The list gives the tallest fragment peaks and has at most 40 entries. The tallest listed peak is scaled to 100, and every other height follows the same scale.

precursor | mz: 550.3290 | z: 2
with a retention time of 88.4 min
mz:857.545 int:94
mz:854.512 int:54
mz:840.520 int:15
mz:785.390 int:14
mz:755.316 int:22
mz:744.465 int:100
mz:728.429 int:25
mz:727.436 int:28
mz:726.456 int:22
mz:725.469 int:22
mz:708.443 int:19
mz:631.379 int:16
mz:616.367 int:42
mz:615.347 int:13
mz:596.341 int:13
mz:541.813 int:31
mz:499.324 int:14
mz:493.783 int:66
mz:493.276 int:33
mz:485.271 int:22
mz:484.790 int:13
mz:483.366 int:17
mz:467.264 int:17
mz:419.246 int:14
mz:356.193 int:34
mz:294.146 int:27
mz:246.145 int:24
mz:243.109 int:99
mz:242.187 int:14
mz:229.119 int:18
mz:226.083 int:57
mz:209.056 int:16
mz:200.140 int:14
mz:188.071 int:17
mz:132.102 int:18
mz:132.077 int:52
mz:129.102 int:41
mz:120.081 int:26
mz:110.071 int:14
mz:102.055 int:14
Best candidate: NQIKKIENL - very strong, 99%
Formula: C48H86N14O15
Calculated mass: 1098.6397 Da
Error: +3.4 ppm
Backbone bonds with an ion: 6 of 8
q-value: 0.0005
Source protein: Protein phosphatase 1 regulatory subunit 7 (PPP1R7, Q15435)
Location: 130-138
Protein's organism: Homo sapiens
Neutral mass: 1098.643 Da
Order not shown by the fragments: N1-Q2, K5-I6
Interpreted peaks:
* 102.06 = imm(E)
* 132.10 = y1
* 226.08 = b2-NH3
* 229.12 = y2-NH3
* 242.19 = internal IK
* 243.11 = b2
* 246.15 = y2
* 356.19 = b3
* 419.25 = b7-NH3(2+)
* 467.26 = b4-NH3
* 483.37 = internal IKKI
* 484.79 = y8-NH3(2+)
* 485.27 = internal KIEN
* 499.32 = internal KKIE
* 541.81 = prec-NH3(2+)
* 616.37 = y5
* 708.44 = b6-NH3
* 725.47 = b6
* 726.46 = y6-H2O
* 727.44 = y6-NH3
* 744.47 = y6
* 840.52 = y7-NH3
* 854.51 = b7
* 857.55 = y7

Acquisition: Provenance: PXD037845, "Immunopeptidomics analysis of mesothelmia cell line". The sample is from Homo sapiens. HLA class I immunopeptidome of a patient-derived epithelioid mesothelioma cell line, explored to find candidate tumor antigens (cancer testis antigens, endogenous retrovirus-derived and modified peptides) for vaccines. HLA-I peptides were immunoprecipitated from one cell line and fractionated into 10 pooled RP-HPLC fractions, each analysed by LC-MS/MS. Measurement was carried out with no protease digestion. Instrument of acquisition: Orbitrap Fusion.